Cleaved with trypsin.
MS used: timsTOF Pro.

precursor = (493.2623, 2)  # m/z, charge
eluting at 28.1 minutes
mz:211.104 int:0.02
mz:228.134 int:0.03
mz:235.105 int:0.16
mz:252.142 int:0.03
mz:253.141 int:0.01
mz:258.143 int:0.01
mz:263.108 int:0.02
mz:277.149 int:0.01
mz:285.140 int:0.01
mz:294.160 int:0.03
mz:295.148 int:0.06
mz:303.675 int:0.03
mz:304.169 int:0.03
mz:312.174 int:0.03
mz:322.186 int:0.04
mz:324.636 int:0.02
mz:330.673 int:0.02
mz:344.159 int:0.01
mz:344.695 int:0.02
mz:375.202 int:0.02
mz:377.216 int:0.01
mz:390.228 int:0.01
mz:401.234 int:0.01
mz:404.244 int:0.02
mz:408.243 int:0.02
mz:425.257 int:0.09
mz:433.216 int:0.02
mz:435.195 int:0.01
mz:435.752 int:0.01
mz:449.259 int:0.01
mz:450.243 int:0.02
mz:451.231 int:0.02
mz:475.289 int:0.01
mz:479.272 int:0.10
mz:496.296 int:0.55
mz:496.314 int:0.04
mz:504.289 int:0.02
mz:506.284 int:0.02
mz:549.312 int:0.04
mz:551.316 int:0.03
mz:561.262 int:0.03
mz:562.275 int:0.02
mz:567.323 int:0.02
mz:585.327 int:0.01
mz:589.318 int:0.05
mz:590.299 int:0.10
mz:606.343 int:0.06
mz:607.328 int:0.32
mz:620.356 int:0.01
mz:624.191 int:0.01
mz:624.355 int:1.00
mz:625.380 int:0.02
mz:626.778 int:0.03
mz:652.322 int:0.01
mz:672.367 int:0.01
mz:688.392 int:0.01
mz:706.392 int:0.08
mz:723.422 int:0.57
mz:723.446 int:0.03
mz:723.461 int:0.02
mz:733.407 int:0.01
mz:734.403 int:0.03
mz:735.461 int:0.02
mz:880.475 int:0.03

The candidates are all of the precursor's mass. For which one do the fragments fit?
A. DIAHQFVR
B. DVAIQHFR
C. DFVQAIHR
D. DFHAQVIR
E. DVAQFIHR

Final answer: C, DFVQAIHR. Matched b and y ion counts: 2 for A, 3 for B, 7 for C, 2 for D and 4 for E.

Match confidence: 99%
Ion assignments: int(VQ) 228.134, a2 235.105, y2-NH3 295.148, y5-NH3 2+ 304.169, y2 312.174, int(AIH) 322.186, b3-H2O 344.159, int(FVQ) 375.202, y3 425.257, y7 2+ 435.752, int(QAIH) 450.243, y4-NH3 479.272, y4 496.296, b5 561.262, y5-NH3 607.328, y5 624.355, y6-NH3 706.392, y6 723.422